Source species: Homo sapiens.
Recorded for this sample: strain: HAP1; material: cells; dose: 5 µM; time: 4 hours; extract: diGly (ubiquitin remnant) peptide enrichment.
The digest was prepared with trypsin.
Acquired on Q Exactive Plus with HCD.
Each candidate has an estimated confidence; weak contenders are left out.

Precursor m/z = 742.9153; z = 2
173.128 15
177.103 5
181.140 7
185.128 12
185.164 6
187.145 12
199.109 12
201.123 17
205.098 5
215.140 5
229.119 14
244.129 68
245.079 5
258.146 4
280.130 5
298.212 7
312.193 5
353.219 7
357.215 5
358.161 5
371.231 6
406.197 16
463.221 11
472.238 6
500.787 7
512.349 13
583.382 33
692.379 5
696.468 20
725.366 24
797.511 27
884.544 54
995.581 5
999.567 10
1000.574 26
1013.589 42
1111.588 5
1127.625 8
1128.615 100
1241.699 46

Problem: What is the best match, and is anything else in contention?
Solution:
1) SGVLDESTIATILR[Label:13C(6)15N(4)] (secure)

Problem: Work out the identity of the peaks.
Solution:
1128.615 → y10
244.129 → b3
884.544 → y8
1241.699 → y11
1013.589 → y9
583.382 → y5
797.511 → y7
696.468 → y6
201.123 → internal-LD-CO
229.119 → internal-LD
512.349 → y4
185.128 → y1
187.145 → internal-TI-CO
298.212 → y2
472.238 → b5
995.581 → y9-H2O
215.140 → internal-TI
358.161 → internal-LDE
357.215 → b4
1111.588 → y10-NH3
245.079 → internal-DE

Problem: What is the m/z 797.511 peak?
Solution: m/z 797.511 is labelled y7, which refers to the last 7 residues (TIATILR), charge 1+.

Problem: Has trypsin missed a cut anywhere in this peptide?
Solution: It has none.

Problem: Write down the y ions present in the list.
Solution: y1, y2, y4, y5, y6, y7, y8, y9, y10 and y11.

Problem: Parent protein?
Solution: Serine/threonine-protein kinase OSR1 (OXSR1, O95747), residues 115 to 128.